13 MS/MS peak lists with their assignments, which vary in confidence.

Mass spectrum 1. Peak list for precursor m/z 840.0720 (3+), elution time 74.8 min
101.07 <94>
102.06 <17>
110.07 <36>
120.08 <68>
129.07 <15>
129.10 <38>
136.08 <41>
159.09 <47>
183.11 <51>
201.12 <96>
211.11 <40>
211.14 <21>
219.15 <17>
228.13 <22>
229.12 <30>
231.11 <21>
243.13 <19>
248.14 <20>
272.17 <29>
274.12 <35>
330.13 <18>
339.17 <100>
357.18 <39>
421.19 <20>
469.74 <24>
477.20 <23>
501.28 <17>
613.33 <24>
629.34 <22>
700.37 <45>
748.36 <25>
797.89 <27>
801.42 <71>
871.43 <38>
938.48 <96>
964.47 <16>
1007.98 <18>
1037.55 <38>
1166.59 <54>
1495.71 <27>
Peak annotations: -
Putative peptide: none found
Measured neutral mass: 2517.194 Da

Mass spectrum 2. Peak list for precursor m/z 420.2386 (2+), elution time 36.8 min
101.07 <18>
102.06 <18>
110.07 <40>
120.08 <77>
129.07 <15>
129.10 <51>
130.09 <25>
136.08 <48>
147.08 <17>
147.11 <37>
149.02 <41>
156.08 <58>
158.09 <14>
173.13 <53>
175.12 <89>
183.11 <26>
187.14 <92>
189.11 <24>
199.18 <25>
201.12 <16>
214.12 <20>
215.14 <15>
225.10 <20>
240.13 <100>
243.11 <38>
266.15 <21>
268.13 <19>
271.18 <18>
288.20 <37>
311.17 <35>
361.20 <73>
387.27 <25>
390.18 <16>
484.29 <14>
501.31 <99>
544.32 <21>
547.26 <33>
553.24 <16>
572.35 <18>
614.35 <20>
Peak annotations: 175.12 [y1 +R], 288.20 [y2 +L], 614.35 [y5 +PTQ], 158.09 [y1-NH3], 271.18 [y2-NH3], 101.07 [a1]
Putative peptide: QPPTQLR [leaning, 65%]
Measured neutral mass: 838.463 Da

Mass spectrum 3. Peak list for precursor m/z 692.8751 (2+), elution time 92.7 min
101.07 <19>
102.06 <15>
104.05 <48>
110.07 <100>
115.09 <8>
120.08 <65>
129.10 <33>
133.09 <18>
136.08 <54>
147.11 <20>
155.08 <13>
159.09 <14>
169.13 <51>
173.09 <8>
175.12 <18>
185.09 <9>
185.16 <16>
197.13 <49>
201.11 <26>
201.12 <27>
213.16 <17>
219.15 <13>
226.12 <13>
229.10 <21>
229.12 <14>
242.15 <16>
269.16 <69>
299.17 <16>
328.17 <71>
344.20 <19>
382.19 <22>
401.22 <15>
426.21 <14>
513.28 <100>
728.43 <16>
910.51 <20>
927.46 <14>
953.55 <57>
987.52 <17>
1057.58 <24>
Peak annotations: -
Putative peptide: not identified
Measured neutral mass: 1383.736 Da

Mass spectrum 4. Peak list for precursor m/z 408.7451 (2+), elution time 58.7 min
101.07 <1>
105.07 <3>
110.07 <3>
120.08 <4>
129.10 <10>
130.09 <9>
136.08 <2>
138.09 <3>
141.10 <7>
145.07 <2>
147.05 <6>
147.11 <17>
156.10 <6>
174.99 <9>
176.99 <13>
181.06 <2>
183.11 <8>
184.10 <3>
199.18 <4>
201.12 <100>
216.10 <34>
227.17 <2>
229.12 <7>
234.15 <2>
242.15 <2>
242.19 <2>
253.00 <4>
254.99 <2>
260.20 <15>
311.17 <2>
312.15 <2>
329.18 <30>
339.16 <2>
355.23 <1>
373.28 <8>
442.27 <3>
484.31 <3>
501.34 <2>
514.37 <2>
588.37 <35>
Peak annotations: 147.11 [y1 +K], 260.20 [y2 +L], 373.28 [y3 +L], 588.37 [y5 +QS], 229.12 [b2 +DL], 129.10 [y1-H2O], 130.09 [y1-NH3], 242.19 [y2-H2O], 339.16 [b3-H2O], 201.12 [a2], 329.18 [a3], 199.18 [int. LL-CO], 216.10 [int. QS], 227.17 [int. LL], 242.15 [int. LQ], 442.27 [int. LQSL], 101.07 [Q immonium]
Putative peptide: DLQSLLK [tentative, 45%]
Measured neutral mass: 815.476 Da

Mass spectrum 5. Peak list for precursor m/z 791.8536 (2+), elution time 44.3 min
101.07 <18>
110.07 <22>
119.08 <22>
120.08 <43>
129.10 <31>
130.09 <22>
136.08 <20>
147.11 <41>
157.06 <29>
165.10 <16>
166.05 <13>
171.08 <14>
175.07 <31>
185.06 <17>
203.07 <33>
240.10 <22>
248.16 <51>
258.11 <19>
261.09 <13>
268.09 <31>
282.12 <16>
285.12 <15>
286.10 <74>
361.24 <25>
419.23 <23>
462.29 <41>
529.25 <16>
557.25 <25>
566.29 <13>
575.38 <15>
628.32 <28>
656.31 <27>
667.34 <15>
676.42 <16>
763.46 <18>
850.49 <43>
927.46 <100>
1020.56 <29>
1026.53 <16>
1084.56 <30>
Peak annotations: -
Putative peptide: unknown
Measured neutral mass: 1581.693 Da

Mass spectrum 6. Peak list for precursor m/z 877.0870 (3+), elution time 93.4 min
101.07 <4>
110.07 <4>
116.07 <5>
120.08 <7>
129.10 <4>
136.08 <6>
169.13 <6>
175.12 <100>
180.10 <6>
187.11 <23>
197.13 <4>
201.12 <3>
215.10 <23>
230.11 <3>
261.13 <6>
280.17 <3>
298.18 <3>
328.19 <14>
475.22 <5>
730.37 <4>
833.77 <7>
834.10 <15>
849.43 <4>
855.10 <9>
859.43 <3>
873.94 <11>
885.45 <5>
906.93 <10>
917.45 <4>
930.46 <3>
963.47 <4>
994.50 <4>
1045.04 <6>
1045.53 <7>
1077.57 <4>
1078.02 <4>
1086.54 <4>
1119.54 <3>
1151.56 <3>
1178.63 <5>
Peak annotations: -
Putative peptide: unassigned
Measured neutral mass: 2628.239 Da

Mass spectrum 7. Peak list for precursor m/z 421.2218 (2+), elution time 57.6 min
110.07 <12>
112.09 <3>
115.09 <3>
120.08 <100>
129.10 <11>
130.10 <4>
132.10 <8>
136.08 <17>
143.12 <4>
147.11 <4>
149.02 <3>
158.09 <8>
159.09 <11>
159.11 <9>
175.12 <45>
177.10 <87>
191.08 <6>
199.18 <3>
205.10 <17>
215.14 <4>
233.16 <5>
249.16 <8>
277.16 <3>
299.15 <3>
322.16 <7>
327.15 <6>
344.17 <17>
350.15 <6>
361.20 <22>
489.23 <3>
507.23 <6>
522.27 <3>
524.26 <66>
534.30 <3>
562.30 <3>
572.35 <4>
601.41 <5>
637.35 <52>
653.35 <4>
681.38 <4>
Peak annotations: -
Putative peptide: none found
Measured neutral mass: 840.429 Da

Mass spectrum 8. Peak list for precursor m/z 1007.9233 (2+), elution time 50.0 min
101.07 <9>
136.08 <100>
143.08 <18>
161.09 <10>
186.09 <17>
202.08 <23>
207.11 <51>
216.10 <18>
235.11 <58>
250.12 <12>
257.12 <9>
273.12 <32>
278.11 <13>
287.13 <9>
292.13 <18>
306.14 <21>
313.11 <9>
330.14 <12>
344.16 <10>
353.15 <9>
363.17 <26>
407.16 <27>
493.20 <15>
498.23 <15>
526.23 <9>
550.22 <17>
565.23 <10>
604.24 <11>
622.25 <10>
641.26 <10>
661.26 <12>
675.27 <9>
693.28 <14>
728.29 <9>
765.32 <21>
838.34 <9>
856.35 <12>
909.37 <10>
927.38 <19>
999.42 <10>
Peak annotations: -
Putative peptide: unidentified
Measured neutral mass: 2013.832 Da

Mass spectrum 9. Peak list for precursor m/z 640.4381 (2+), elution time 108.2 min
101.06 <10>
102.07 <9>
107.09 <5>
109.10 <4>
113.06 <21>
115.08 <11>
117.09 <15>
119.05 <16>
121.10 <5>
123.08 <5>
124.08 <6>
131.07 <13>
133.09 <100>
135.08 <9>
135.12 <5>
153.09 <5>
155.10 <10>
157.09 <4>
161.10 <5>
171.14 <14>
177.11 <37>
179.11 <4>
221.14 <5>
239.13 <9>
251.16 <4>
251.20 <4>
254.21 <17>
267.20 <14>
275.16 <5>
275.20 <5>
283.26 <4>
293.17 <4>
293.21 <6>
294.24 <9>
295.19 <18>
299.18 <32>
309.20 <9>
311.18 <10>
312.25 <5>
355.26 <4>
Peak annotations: -
Putative peptide: unidentified
Measured neutral mass: 1278.862 Da

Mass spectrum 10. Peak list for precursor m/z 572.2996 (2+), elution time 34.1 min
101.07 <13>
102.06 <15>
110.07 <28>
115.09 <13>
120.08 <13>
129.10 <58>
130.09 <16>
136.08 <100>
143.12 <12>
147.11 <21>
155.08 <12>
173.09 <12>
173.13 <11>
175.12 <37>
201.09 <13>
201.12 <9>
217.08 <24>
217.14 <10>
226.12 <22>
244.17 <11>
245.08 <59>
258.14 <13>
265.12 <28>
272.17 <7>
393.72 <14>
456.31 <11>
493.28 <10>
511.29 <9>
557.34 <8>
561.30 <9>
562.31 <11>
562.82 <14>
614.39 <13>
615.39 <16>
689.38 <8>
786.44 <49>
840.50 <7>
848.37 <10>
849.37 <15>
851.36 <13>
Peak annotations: 147.11 [y1 +K], 689.38 [y6], 786.44 [y7 +P], 393.72 [y7(2+)], 245.08 [b2 +DE], 129.10 [y1-H2O], 130.09 [y1-NH3], 258.14 [y2-H2O], 217.08 [a2], 511.29 [int. PGLKD], 102.06 [E immonium]
Putative peptide: DEIPGLKDEK [fairly confident, 85%]
Precursor mass error: +2.4 ppm | Measured neutral mass: 1142.585 Da

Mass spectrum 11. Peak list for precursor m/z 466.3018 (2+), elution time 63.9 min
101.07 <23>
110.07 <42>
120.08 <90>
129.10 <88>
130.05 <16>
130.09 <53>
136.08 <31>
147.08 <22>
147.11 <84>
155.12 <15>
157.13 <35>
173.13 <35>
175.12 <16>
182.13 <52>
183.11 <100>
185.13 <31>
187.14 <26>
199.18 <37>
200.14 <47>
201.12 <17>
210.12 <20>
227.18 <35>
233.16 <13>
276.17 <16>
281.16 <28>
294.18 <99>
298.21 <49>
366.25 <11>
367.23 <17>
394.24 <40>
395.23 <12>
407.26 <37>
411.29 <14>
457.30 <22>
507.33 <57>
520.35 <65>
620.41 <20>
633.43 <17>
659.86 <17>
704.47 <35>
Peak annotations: 147.11 [y1 +K], 227.18 [b2 +LL], 129.10 [y1-H2O], 130.09 [y1-NH3], 199.18 [a2], 457.30 [parent-H2O(2+)], 120.08 [F immonium]
Putative peptide: LLLFAINK [doubtful, 25%] / LGLLGLAFK [doubtful, 5%]
Measured neutral mass: 930.589 Da

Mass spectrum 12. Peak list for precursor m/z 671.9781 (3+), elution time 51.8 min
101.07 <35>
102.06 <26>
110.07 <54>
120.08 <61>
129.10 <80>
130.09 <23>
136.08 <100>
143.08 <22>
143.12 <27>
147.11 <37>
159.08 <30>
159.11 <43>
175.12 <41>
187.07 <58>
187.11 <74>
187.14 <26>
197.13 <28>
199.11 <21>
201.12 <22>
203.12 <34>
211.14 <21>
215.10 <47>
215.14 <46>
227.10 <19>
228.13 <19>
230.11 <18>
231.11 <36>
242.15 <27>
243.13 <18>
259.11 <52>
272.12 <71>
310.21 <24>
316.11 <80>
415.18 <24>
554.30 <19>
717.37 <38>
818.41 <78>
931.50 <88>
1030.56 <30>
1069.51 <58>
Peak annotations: 147.11 [y1 +K], 215.10 [b2 +DV], 272.12 [b3 +G], 129.10 [y1-H2O], 130.09 [y1-NH3], 187.11 [a2], 101.07 [Q immonium], 102.06 [E immonium], 110.07 [H immonium], 120.08 [F immonium], 136.08 [Y immonium]
Putative peptide: DVGIPEGSEGFHSYYTQK [tentative, 55%]
Measured neutral mass: 2012.912 Da

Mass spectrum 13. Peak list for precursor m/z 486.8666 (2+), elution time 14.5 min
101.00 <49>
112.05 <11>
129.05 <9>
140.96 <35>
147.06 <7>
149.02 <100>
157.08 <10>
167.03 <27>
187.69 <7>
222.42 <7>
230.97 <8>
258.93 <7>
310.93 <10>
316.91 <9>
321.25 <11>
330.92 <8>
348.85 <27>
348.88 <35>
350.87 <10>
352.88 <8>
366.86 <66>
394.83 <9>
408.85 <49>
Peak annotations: -
Putative peptide: not identified
Measured neutral mass: 971.719 Da

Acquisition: Organism: Drosophila melanogaster. The protease used was trypsin. The peptide ions were fragmented by HCD; the mass spectrometer was Q Exactive.